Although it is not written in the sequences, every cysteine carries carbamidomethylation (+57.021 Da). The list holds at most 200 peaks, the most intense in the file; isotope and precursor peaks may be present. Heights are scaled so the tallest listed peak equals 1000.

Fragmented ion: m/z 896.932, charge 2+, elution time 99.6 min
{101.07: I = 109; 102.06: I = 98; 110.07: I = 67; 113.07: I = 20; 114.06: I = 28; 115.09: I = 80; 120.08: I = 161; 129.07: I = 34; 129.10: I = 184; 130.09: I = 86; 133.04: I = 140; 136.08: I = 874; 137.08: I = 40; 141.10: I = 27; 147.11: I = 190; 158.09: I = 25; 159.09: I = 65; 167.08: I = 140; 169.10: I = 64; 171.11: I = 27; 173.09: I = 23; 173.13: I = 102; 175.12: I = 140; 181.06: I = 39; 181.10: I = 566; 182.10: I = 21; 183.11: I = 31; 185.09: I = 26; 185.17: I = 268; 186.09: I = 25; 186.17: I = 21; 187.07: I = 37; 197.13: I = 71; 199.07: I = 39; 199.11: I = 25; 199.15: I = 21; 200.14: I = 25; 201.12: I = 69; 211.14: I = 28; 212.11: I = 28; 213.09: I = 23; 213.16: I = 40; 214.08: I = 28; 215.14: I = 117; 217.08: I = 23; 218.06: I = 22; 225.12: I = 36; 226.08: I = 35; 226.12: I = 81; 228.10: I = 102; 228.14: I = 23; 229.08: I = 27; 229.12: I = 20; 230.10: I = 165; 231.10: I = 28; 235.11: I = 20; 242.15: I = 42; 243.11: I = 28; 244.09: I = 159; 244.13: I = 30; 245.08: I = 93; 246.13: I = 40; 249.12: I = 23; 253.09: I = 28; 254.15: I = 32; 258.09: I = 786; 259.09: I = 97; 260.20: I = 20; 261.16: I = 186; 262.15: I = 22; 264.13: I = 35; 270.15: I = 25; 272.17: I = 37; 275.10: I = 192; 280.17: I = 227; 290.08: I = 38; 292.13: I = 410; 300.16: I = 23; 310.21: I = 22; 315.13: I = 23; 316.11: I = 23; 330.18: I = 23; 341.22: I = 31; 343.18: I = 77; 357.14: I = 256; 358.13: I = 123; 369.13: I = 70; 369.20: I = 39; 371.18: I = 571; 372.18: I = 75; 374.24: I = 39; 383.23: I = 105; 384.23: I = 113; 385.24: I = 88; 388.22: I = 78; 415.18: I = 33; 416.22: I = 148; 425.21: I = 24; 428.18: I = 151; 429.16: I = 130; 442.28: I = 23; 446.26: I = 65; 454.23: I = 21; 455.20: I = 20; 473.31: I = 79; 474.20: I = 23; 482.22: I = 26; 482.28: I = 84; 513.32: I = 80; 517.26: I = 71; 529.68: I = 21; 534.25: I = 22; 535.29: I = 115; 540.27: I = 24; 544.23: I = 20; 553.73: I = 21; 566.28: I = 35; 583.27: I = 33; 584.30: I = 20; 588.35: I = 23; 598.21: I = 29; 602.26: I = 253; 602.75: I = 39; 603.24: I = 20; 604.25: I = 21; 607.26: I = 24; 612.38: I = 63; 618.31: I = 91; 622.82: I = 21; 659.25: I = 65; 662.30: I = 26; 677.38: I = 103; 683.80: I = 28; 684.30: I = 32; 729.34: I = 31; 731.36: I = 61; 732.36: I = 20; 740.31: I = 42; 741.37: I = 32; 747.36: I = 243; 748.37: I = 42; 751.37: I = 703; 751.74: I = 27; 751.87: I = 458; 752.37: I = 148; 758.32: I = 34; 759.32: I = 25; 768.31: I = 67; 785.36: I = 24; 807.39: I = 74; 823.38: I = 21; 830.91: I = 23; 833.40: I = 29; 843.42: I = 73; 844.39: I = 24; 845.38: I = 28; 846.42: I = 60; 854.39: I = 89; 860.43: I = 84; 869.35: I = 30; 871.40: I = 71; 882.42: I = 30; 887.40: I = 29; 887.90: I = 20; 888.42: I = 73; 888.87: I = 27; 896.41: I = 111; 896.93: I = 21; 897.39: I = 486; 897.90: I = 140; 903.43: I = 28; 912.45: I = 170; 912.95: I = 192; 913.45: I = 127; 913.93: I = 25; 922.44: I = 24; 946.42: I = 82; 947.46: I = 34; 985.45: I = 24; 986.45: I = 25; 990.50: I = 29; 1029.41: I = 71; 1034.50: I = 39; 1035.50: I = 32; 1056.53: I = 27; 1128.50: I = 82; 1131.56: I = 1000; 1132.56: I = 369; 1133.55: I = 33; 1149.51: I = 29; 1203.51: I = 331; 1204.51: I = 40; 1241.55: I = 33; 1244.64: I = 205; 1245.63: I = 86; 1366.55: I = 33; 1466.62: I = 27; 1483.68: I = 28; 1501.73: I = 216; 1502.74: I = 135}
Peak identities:
147.11 → y1 +K
261.16 → y2 +N
374.24 → y3 +I
473.31 → y4 +V
846.42 → y7 +Q(+0.98)ED
1034.50 → y9 +ST
1131.56 → y10 +P
566.28 → y10(2+)
1244.64 → y11 +L
622.82 → y11(2+)
1501.73 → y13 +PC
751.37 → y13(2+)
292.13 → b2 +YQ
662.30 → b5 +PCL
129.10 → y1-H2O
130.09 → y1-NH3
244.13 → y2-NH3
275.10 → b2-NH3
371.18 → b3-H2O
264.13 → a2
888.42 → parent-NH3(2+)
896.93 → parent(2+)
415.18 → internal-PSTQ(+0.98)
544.23 → internal-PSTQ(+0.98)E
659.25 → internal-PSTQ(+0.98)ED
101.07 → immonium Q
102.06 → immonium E
133.04 → immonium C(cam)
136.08 → immonium Y
137.08 → immonium Y iso1
372.18 → b3-H2O iso1
751.87 → y13(2+) iso1
752.37 → y13(2+) iso2
1132.56 → y10 iso1
1502.74 → y13 iso1
Candidate: YQPCLPSTQ(+0.98)EDVINK
Assignment confidence: 99%
Formula: C77H121N19O28S; Intensity explained: 38%; Protein: Elongation factor G, mitochondrial (GFM1, Q96RP9); Location: 720-734; Species: Homo sapiens; Measured neutral mass: 1791.849 Da; Order not fixed by the main ion series: Y1-Q2, P3-C4, S7-T8, Q9-D11

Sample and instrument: Taxon: Homo sapiens. Conditions of this sample: method: Q Exactive, LC-MS/MS. Enzyme: trypsin. Ion dissociation was performed by HCD.